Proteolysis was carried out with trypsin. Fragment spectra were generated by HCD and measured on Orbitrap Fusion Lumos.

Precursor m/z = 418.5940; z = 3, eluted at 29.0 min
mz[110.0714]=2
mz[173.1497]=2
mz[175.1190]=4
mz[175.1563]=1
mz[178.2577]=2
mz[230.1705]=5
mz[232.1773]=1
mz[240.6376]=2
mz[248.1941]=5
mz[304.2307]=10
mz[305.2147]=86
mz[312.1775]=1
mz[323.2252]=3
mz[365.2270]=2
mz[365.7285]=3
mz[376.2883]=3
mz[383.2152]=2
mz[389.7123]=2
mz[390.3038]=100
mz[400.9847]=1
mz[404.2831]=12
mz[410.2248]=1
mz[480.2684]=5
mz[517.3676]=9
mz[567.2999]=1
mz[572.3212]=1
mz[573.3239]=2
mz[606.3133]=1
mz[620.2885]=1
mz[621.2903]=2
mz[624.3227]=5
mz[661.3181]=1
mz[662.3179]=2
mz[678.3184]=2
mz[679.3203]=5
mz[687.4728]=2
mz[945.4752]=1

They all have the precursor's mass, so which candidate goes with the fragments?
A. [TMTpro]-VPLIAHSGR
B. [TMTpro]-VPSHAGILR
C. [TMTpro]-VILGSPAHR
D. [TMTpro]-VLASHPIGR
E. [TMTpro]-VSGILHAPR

Option C.

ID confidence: 99%
Fragment matches:
- 175.1190: y1
- 312.1775: y2
- 383.2152: y3
- 480.2684: y4
- 240.6376: y4 2+
- 567.2999: y5
- 624.3227: y6
- 404.2831: b1
- 517.3676: b2
- 687.4728: b4
- 606.3133: y6-H2O
- 376.2883: a1
- 110.0714: H immonium
- 305.2147: intact tag